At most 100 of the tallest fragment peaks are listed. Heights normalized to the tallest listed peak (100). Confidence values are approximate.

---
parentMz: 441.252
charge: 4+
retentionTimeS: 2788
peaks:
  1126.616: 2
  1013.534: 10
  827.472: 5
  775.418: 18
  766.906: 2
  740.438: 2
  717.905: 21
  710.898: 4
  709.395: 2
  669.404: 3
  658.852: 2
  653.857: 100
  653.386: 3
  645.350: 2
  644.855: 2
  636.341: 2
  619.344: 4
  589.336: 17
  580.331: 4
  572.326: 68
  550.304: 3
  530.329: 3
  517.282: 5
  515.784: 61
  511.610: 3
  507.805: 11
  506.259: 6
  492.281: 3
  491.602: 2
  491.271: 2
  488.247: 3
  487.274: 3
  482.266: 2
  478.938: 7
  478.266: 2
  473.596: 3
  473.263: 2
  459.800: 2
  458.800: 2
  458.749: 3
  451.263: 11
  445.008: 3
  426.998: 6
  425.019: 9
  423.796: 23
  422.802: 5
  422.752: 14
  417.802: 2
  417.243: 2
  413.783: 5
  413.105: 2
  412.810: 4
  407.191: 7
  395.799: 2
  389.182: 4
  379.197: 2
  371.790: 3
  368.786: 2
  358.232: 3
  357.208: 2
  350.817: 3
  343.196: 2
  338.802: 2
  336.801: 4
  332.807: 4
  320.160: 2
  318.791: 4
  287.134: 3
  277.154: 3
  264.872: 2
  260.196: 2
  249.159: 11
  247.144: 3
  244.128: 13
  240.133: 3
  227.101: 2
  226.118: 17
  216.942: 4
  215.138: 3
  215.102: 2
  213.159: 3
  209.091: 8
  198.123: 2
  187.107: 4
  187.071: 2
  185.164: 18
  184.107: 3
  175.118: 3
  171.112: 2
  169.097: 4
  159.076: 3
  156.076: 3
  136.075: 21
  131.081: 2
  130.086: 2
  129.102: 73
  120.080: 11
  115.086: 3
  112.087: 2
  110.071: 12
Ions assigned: immonium R-NH3 (112.09), internal SA-CO (131.08), immonium Y (136.08), internal SA (159.08), internal IG (171.11), a2 (185.16), internal GE (187.07), internal VD-CO (187.11), b2 (213.16), internal VD (215.10), internal DK (244.13), internal YI-CO (249.16), internal YI (277.15), y2-NH3 (287.13), internal VDK (343.20), internal DKY (407.19), y3 (417.24), y7++ (422.75), y8-H2O++ (478.27), y12+++ (478.94), y8++ (487.27), internal VDKY (506.26), y9++ (515.78), y13+++ (517.28), y4 (530.33), y14+++ (550.30), y10++ (572.33), b5 (619.34), y11-H2O++ (644.86), y11-NH3++ (645.35), y11++ (653.86), y5-NH3 (669.40), y12-NH3++ (709.40), y12++ (717.91), y6-NH3 (740.44), y13-NH3++ (766.91), y13++ (775.42), y7-NH3 (827.47), y9-NH3 (1013.53), y10-NH3 (1126.62)
Proposed peptide: IVDKYIGESARLIRE (99%)
PTMs: none; Molecular formula: C78H132N22O24; Calculated mass: 1760.9785 Da; Intensity explained: 57%; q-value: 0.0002; Source protein: 26S proteasome regulatory subunit 10B (PSMC6, P62333); Protein positions: 203-217; Species: Homo sapiens

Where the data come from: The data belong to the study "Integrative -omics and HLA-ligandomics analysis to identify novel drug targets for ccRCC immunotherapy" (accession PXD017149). The analysed material came from Homo sapiens. HLA class I (W6/32) and class II (Tü39, L243) peptide complexes immunoaffinity purified from tissue; peptides analysed by reversed-phase nanoLC-MS/MS on LTQ Orbitrap, five technical replicates per sample; Proteome Discoverer search, unspecific cleavage, 5% FDR. Sample conditions: material: tumor tissue; clinical group: clear cell renal cell carcinoma; extract: HLA class II peptides (Tü39 and L243 immunoprecipitation). No protease digestion was performed before the peptides were measured. Instrument used: LTQ Orbitrap. Fragmentation used: HCD.